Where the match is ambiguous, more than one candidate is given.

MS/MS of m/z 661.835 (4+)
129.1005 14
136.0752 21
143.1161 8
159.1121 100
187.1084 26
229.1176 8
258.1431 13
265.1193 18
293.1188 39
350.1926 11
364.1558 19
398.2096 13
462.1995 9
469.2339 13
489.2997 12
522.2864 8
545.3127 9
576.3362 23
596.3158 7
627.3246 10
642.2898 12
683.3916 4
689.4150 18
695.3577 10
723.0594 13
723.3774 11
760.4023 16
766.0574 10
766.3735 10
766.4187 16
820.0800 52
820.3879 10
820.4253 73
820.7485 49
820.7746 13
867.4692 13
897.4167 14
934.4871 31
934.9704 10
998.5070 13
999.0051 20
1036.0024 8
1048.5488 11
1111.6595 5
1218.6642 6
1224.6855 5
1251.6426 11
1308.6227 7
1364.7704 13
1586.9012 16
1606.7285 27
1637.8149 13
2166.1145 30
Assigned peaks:
489.2997: y4
576.3362: y5
689.4150: y6
1364.7704: y11
998.5070: y16^2+
2166.1145: y18
820.0800: y20^3+
187.1084: b2
129.1005: y1-H2O
258.1431: y2-NH3
760.4023: b7-NH3
766.3735: b13-H2O^2+
159.1121: a2
136.0752: immonium Y
999.0051: y16^2+ 13C
First choice: SVYEAVKDDSWIRNEYLSTIQK - 90%
Mods: none | Chemical formula: C118H182N30O39 | Cleavages seen: 7 of 21 | Neutral mass: 2643.311 Da

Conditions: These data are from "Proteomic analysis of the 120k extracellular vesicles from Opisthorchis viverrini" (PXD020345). The sample under study is from Opisthorchis viverrini. Vesicles from adult fluke culture medium purified by ultracentrifugation and an iodixanol gradient; trypsin shaving, sonication cargo release, Triton/SDS membrane solubilisation; in-gel digestion (5 slices); Eksigent nanoLC C18, TripleTOF 6600, positive mode, information-dependent acquisition. Enzymatic digestion was performed using trypsin. Spectra were acquired on TripleTOF 6600.